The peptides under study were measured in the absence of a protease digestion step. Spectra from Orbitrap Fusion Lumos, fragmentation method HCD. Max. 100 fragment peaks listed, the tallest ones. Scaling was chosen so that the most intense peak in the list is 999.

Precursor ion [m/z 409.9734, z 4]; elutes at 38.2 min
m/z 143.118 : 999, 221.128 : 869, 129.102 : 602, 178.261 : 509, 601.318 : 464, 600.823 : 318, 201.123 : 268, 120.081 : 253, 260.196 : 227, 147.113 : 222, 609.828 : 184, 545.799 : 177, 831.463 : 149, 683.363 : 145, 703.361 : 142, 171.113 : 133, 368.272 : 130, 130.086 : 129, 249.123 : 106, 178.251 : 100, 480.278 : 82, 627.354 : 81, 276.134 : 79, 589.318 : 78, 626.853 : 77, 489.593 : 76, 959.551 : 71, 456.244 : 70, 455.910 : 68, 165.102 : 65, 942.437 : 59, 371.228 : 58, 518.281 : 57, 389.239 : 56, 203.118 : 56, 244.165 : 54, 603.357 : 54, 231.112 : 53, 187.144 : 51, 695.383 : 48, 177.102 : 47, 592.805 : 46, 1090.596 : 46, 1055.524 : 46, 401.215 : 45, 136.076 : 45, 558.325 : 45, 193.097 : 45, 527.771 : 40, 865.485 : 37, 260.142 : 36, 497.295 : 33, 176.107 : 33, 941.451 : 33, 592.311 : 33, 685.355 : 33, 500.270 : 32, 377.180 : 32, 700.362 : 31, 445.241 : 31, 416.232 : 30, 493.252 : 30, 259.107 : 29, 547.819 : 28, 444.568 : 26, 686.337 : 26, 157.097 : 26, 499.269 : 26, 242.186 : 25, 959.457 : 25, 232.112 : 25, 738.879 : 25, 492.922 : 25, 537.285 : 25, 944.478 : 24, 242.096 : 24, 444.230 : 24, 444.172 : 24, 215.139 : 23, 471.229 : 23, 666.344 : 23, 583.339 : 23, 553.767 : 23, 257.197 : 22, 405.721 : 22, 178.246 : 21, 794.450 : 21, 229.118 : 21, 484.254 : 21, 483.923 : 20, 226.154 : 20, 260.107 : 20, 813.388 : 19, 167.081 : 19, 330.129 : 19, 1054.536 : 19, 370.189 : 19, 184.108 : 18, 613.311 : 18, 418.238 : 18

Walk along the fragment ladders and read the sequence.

For precursor m/z 409.9734 and charge 4+: neutral mass 1635.864 Da.

y series (read from the C-terminus; start 19.018, water plus a proton):
y1 147.113: +128.095 = K
y2 260.196: +113.083 = L/I
y3 389.239: +129.043 = E
y4 518.281: +129.042 = E
y5 589.318: +71.037 = A
y6 703.361: +114.043 = N
y7 831.463: +128.102 = K
y8 959.551: +128.088 = K
y9 1090.596: +131.045 = M
From the last y ion up to MH+: 546.28 = an unresolved gap

That gives [546.28 Da]MKKNAEELK; these steps do not settle the rest. L stands for leucine or isoleucine, which have the same mass.

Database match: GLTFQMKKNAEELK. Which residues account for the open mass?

546.28: GLTFQ, 546.280 by calculation
Its calculated mass is 1635.865 Da, and the precursor gives 1635.864.

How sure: very high, 99%
Peak identities: 147.113 y1; 260.196 y2; 389.239 y3; 518.281 y4; 589.318 y5; 703.361 y6; 831.463 y7; 416.232 y7^2; 959.551 y8; 480.278 y8^2; 1090.596 y9; 545.799 y9^2; 609.828 y10^2; 683.363 y11^2; 455.910 y11^3; 489.593 y12^3; 171.113 b2; 129.102 y1-H2O; 130.086 y1-NH3; 242.186 y2-H2O; 371.228 y3-H2O; 500.270 y4-H2O; 685.355 y6-H2O; 686.337 y6-NH3; 537.285 y9-NH3^2; 600.823 y10-H2O^2; 601.318 y10-NH3^2; 401.215 b4-H2O; 143.118 a2; 244.165 a3; 405.721 prec-NH3^4; 187.144 int. LT-CO; 215.139 int. LT; 221.128 int. TF-CO; 231.112 int. TF-H2O; 232.112 int. QM-CO; 249.123 int. TF; 257.197 int. KK; 260.107 int. QM; 260.142 int. MK; 276.134 int. FQ; 330.129 int. AEE; 377.180 int. TFQ; 444.172 int. NAEE; 120.081 imm F; 456.244 y11^3 isotope